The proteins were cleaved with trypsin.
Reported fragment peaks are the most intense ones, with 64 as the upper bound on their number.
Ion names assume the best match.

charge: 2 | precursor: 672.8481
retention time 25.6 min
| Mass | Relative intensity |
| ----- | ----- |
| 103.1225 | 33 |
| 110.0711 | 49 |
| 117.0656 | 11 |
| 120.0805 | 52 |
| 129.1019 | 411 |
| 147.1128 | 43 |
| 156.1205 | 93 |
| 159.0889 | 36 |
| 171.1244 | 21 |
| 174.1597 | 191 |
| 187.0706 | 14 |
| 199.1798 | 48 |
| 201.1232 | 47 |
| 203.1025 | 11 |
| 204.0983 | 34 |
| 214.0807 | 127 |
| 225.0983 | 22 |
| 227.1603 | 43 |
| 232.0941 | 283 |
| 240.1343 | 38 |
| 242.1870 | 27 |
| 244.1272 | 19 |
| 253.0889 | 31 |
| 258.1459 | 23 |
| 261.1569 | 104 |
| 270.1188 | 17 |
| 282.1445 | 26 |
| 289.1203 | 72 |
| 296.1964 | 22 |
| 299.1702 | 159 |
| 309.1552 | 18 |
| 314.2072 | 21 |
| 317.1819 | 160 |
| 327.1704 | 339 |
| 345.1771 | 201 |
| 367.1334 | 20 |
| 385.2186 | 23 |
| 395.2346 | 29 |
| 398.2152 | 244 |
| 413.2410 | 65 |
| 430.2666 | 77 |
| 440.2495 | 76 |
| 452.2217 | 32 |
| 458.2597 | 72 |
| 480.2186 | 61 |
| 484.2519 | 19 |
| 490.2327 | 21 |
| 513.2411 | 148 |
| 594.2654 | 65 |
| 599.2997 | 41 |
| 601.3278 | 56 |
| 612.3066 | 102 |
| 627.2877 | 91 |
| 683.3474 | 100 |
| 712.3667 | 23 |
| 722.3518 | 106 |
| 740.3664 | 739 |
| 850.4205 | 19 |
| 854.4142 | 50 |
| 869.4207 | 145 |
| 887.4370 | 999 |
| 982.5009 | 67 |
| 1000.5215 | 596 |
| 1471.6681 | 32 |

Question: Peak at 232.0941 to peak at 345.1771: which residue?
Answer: The match is leucine or isoleucine (L/I): gap 113.0830, residue mass 113.0841.

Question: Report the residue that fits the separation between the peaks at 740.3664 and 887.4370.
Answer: The gap is 147.0706, which matches phenylalanine (F), residue mass 147.0684.

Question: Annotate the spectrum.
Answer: 110.0711 imm. H, 117.0656 a2, 120.0805 imm. F, 129.1019 y1-H2O, 147.1128 y1, 201.1232 int(SI), 204.0983 a3, 214.0807 b3-H2O, 232.0941 b3, 240.1343 int(GSI-H2O), 244.1272 y2-NH3, 258.1459 int(GSI), 261.1569 y2, 296.1964 int(SIL-H2O), 314.2072 int(SIL), 317.1819 a4, 327.1704 b4-H2O, 345.1771 b4, 367.1334 int(DHN), 398.2152 y3, 430.2666 a5, 440.2495 b5-H2O, 458.2597 b5, 513.2411 y4, 612.3066 y5, 683.3474 y6, 722.3518 y7-H2O, 740.3664 y7, 869.4207 y8-H2O, 887.4370 y8, 1000.5215 y9

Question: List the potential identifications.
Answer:
  SGSILFGAVDHNK, probability 0.99

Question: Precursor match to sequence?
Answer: The m/z calculates to 672.8490, so the error is -1.3 ppm.

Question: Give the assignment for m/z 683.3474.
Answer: m/z 683.3474 is assigned as y6, that is, the last 6 residues (AVDHNK), charge 1+.

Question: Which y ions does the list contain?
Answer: y1, y2, y3, y4, y5, y6, y7, y8 and y9.